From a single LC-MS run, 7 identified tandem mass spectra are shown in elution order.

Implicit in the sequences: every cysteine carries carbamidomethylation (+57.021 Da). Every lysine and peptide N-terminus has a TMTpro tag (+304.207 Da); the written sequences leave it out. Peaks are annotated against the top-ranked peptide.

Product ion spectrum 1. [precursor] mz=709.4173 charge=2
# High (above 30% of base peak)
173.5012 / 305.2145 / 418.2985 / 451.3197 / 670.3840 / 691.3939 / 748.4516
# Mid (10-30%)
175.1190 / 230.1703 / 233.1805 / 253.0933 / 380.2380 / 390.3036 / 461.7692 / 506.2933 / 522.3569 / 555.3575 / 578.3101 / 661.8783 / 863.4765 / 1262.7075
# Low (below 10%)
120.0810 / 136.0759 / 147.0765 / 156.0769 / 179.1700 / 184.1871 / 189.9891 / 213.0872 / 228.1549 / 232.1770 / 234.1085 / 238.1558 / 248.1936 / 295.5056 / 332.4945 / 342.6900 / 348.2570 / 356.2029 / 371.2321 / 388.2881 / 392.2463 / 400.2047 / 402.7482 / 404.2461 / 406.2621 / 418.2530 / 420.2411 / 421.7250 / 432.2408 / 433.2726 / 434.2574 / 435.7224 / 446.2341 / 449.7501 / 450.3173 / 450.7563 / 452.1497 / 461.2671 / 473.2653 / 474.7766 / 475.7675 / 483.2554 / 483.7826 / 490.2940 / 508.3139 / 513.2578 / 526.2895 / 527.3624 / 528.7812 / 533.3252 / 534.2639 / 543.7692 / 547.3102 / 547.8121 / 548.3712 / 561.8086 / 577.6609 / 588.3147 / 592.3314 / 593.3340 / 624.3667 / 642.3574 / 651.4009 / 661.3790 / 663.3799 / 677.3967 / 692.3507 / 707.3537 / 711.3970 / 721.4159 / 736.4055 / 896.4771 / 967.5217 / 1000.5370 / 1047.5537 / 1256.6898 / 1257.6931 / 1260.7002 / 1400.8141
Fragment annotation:
- intact tag, 305.2145
- a1, 390.3036
- b1, 418.2985
- y5^2+, 432.2408
- y1, 451.3197
- y2, 522.3569
- a2, 527.3624
- b2, 555.3575
- y3, 651.4009
- b3, 670.3840
- y4, 748.4516
- y5, 863.4765
- b5, 896.4771
- b6, 967.5217
- y6, 1000.5370
Peptide call: IHDPEAK [confident]
Calculated monoisotopic mass: 1416.8222 Da | Protein's organism: Rattus norvegicus

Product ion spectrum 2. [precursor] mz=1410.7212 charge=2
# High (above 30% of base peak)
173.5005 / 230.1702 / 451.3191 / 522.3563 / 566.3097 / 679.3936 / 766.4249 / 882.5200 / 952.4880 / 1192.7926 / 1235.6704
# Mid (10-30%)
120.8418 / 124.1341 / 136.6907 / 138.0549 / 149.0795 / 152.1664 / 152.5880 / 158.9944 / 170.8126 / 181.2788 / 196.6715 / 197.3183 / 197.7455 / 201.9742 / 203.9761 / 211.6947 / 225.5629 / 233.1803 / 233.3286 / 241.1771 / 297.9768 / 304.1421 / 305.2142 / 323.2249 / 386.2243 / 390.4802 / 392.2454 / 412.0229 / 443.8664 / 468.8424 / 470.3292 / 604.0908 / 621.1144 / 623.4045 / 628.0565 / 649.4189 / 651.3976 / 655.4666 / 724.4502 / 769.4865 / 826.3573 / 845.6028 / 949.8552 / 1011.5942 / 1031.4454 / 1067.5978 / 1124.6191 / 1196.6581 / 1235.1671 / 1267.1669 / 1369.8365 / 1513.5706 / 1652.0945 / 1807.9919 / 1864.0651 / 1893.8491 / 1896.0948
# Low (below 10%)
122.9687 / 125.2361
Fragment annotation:
- intact tag, 305.2142
- b1, 392.2454
- y1, 451.3191
- y2, 522.3563
- b3, 566.3097
- y3, 623.4045
- a4, 651.3976
- b4, 679.3936
- y4, 724.4502
- b5, 766.4249
- y6, 882.5200
- b7, 952.4880
- y9, 1067.5978
- y10, 1124.6191
Peptide call: SSSISGEICGSQQAGGGAGTTTAK [confident]
Calculated monoisotopic mass: 2819.4216 Da | Protein's organism: Rattus norvegicus

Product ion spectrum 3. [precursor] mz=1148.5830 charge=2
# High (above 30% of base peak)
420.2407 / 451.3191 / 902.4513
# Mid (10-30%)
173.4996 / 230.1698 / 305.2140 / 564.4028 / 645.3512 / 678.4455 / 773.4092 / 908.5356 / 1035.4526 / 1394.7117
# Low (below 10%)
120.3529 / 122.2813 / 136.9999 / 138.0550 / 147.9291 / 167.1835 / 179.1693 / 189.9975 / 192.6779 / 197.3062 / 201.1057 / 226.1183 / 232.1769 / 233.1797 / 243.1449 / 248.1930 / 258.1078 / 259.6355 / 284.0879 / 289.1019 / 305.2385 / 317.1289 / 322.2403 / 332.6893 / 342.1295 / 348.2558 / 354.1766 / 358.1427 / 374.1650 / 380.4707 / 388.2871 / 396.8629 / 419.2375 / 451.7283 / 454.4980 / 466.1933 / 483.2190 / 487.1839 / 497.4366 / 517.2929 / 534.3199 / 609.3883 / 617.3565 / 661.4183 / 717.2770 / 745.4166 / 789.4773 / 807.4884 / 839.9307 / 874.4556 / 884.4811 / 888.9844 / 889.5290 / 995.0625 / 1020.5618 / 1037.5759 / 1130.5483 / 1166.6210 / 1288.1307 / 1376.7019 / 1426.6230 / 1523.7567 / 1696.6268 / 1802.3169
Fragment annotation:
- int(PQ), 226.1183
- int(QE), 258.1078
- intact tag, 305.2140
- int(PQQ), 354.1766
- int(EPM), 358.1427
- b1, 420.2407
- y1, 451.3191
- int(PQQE), 483.2190
- int(EPME), 487.1839
- b2, 517.2929
- y2, 564.4028
- a3, 617.3565
- b3, 645.3512
- y3-NH3, 661.4183
- y3, 678.4455
- int(PMEETE), 717.2770
- a4, 745.4166
- b4, 773.4092
- y4-H2O, 789.4773
- y4, 807.4884
- a5, 874.4556
- b5, 902.4513
- y5, 908.5356
- y6, 1037.5759
- b7, 1130.5483
- y7, 1166.6210
- y9-H2O, 1376.7019
- y9, 1394.7117
- y10, 1523.7567
Peptide call: DPQQEPMEETENLK [confident]
Calculated monoisotopic mass: 2295.1550 Da | Protein's organism: Rattus norvegicus

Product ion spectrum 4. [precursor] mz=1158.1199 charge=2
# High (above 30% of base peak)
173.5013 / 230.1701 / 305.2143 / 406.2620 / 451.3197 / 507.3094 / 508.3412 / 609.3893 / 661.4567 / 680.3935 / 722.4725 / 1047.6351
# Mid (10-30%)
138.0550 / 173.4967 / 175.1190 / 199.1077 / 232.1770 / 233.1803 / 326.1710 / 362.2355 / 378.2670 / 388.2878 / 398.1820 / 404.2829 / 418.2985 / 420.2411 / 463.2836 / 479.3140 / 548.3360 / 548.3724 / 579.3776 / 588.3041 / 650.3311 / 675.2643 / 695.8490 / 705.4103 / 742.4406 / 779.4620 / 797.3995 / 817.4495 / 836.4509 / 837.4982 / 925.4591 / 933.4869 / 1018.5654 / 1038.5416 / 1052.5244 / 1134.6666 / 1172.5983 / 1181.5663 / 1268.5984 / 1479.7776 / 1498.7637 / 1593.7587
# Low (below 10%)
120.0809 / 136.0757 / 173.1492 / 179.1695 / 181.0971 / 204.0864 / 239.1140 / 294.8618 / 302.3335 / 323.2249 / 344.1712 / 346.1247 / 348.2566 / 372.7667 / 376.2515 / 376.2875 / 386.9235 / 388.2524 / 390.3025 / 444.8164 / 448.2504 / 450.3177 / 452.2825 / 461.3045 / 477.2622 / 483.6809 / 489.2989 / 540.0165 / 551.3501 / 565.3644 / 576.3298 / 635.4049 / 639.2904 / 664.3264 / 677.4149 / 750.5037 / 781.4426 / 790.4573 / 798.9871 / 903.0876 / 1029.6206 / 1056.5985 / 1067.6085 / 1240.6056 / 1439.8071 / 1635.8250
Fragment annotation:
- intact tag, 305.2143
- int(PLD), 326.1710
- int(SEE), 346.1247
- a1, 378.2670
- b1, 406.2620
- y1, 451.3197
- a2, 479.3140
- b2-H2O, 489.2989
- b2, 507.3094
- y2, 508.3412
- y3, 609.3893
- int(PTMSEE), 675.2643
- a4, 677.4149
- b4, 705.4103
- y4, 722.4725
- y12-NH3^2+, 797.3995
- b5, 836.4509
- y5, 837.4982
- y7-H2O, 1029.6206
- y7, 1047.6351
- b7, 1052.5244
- y8, 1134.6666
- b8, 1181.5663
- a9, 1240.6056
- b9, 1268.5984
- y11, 1479.7776
- b12, 1593.7587
Peptide call: TTPTMSEESPLDLTGK [confident]
Calculated monoisotopic mass: 2314.2223 Da | Protein's organism: Rattus norvegicus
Probably co-isolated: LFDHPEVPIPAESESVSR [z=2] - y1 175.1190, y4 448.2504, b2 565.3644, y6 664.3264, b3 680.3935, b4 817.4495

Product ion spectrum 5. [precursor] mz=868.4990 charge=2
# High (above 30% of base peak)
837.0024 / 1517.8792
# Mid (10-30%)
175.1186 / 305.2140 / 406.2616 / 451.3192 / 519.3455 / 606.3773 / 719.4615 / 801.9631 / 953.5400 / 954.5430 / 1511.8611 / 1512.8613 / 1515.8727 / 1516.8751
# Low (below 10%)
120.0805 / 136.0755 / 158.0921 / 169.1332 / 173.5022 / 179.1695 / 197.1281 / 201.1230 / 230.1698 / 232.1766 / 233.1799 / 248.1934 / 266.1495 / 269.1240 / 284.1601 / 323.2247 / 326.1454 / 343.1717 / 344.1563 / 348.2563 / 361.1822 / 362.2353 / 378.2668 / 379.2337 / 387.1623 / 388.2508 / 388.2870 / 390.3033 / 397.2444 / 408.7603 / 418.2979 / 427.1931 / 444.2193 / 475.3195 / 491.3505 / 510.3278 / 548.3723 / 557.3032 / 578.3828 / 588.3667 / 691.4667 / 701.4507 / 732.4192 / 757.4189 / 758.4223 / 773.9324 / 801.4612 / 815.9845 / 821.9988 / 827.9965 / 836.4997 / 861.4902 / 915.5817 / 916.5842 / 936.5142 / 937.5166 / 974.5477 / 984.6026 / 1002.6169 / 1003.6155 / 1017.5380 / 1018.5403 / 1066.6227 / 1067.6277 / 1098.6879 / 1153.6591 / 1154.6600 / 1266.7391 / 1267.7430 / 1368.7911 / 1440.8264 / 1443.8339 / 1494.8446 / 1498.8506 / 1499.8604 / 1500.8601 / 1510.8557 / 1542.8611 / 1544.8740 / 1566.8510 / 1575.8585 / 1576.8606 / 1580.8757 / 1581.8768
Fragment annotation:
- y1-NH3, 158.0921
- y1, 175.1186
- int(PVS-H2O), 266.1495
- int(PVS), 284.1601
- intact tag, 305.2140
- y3-H2O, 343.1717
- y3-NH3, 344.1563
- y3, 361.1822
- a1, 378.2668
- int(SIPV), 397.2444
- b1, 406.2616
- y4-CH4SO, 444.2193
- a2, 491.3505
- int(PVSLL), 510.3278
- b2, 519.3455
- y10-NH3^2+, 557.3032
- a3, 578.3828
- b3-H2O, 588.3667
- b3, 606.3773
- a4, 691.4667
- b4-H2O, 701.4507
- b4, 719.4615
- y7-CH4SO, 757.4189
- prec-CH4SO^2+, 836.4997
- b6, 915.5817
- y9-CH4SO, 953.5400
- b7-H2O, 984.6026
- b7, 1002.6169
- y9, 1017.5380
- y10-CH4SO, 1066.6227
- y11-CH4SO, 1153.6591
- y12-CH4SO, 1266.7391
Peptide call: TLSIPVSLLM[+15.9949]GER [confident]
Calculated monoisotopic mass: 1734.9874 Da | Protein's organism: Rattus norvegicus

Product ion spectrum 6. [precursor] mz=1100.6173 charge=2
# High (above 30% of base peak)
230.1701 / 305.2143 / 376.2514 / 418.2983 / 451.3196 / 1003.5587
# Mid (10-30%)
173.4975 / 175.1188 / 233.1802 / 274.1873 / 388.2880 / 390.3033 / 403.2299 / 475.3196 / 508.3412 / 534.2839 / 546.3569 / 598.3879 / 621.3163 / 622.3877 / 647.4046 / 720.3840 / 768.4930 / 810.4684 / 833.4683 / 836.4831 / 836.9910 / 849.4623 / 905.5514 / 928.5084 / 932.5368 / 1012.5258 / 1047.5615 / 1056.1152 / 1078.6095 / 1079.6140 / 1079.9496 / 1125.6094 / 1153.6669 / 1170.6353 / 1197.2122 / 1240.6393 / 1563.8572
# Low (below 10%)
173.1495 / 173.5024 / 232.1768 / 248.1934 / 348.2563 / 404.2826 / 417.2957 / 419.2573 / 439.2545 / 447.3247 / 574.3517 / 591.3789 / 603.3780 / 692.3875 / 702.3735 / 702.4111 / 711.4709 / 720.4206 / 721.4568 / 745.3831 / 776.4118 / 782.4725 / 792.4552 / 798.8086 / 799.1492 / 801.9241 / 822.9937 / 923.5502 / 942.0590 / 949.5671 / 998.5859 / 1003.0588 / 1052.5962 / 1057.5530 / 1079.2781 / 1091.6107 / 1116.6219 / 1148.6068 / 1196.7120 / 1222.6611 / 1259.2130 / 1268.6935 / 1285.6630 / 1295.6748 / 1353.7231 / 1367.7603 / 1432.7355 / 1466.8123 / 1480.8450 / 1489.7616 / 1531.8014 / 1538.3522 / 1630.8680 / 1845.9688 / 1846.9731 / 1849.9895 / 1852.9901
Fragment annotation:
- intact tag, 305.2143
- b1, 419.2573
- y1, 451.3196
- b2, 534.2839
- y2, 598.3879
- b3, 621.3163
- a4, 692.3875
- b4-H2O, 702.3735
- y3, 711.4709
- b4, 720.3840
- b11^2+, 745.3831
- y4, 768.4930
- b12^2+, 801.9241
- b5, 833.4683
- y5, 905.5514
- b6, 932.5368
- b7, 1047.5615
- prec-H2O^2+, 1091.6107
- b8, 1148.6068
- y7, 1153.6669
- y8, 1268.6935
- b9, 1295.6748
- y9, 1367.7603
- b10, 1432.7355
- y10, 1480.8450
- b11, 1489.7616
Peptide call: NDSVIVDTFHGLFK [confident]
Calculated monoisotopic mass: 2199.2185 Da

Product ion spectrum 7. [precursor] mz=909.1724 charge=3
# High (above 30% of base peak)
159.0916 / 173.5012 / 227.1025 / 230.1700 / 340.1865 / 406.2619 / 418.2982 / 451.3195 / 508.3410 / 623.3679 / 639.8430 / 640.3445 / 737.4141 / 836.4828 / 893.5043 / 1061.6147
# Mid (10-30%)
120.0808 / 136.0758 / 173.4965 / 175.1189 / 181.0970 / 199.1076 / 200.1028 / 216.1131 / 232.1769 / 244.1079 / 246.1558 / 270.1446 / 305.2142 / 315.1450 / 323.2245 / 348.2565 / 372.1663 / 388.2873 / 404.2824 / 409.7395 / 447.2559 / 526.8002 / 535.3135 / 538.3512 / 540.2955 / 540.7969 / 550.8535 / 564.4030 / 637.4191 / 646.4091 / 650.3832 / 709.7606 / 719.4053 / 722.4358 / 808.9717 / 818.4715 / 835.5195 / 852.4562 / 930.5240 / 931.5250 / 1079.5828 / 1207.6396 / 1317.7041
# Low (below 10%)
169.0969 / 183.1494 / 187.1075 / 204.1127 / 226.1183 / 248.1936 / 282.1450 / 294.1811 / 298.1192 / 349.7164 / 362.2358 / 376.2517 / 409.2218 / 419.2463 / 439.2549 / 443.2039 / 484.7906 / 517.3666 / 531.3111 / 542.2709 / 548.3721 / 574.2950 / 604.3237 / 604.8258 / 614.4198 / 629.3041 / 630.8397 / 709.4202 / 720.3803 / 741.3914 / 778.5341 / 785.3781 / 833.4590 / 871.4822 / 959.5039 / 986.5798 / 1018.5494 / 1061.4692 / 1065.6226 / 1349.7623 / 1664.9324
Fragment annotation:
- immonium F, 120.0808
- immonium W, 159.0916
- intact tag, 305.2142
- int(PEL), 340.1865
- int(GWQ), 372.1663
- b1, 406.2619
- int(VPEL), 439.2549
- int(GWQA), 443.2039
- y1, 451.3195
- y2, 508.3410
- y7^2+, 531.3111
- y3, 623.3679
- b3, 650.3832
- a4, 709.4202
- b4-H2O, 719.4053
- y4, 722.4358
- b4, 737.4141
- b5-H2O, 818.4715
- y5, 835.5195
- b5, 836.4828
- b6, 893.5043
- y7, 1061.6147
- b7, 1079.5828
- b8, 1207.6396
Peptide call: TPFSVGWQAVSTVPELVDGK [confident]
Calculated monoisotopic mass: 2724.4984 Da | Protein's organism: Rattus norvegicus

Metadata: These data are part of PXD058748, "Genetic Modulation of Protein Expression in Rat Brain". Sample species: Rattus norvegicus. The sample: material: whole brain. The proteins had been digested by trypsin. How were the spectra acquired? On Orbitrap Fusion, using HCD.